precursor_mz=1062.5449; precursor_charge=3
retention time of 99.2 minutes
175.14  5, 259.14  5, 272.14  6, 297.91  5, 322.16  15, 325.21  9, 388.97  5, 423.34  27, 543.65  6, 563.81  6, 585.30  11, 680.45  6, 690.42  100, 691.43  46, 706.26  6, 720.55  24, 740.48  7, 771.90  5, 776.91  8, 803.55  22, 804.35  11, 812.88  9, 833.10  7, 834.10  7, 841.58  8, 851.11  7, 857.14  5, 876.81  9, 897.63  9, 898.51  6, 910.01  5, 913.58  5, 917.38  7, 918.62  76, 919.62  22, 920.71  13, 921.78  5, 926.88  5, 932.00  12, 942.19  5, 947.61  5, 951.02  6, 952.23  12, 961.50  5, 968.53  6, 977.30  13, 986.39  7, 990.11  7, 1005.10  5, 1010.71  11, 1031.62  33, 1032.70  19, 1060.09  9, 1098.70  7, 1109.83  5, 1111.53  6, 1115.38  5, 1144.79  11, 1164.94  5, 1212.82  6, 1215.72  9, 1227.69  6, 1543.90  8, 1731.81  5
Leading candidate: LQTSAHC[Carbamidomethyl]VLSDSGTIAEEAALLDLPAVTFR
Match confidence: 90%
Other contenders: none
Modifications: carbamidomethylation on C7
Elemental formula: C138H225N37O47S
Theoretical neutral mass: 3184.6074 Da
Bond coverage: 11 of 29
Protein match: UDP-N-acetylglucosamine 2-epimerase (TK0001_1609, A0A2N9ALI2)
Residues whose order the peaks leave open: L1-V8, S10-A19, P25-V27
Ions assigned: 175.14 -> y1 | 322.16 -> y2 | 423.34 -> y3 | 690.42 -> y6 | 803.55 -> y7 | 918.62 -> y8 | 1031.62 -> y9 | 1144.79 -> y10 | 1215.72 -> y11 | 897.63 -> b8 | 1010.71 -> b9 | 325.21 -> b3-H2O | 720.55 -> b14-H2O^2 | 776.91 -> b15-H2O^2 | 977.30 -> b19-H2O^2 | 812.88 -> b16-H2O^2 or b16-NH3^2 | 691.43 -> y6 13C | 898.51 -> b8 13C | 919.62 -> y8 13C | 1032.70 -> y9 13C

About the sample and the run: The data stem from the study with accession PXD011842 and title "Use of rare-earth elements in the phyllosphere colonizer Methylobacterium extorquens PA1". The sample was taken from Methylorubrum extorquens PA1. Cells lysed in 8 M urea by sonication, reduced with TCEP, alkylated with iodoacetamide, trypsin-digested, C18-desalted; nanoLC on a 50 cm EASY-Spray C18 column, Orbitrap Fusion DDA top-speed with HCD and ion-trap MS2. Sample details: strain: PA1; material: bacterial cells. The sample was digested using trypsin. Measured on Orbitrap Fusion (HCD). Fragment masses are of low resolution, good to about 0.5 m/z.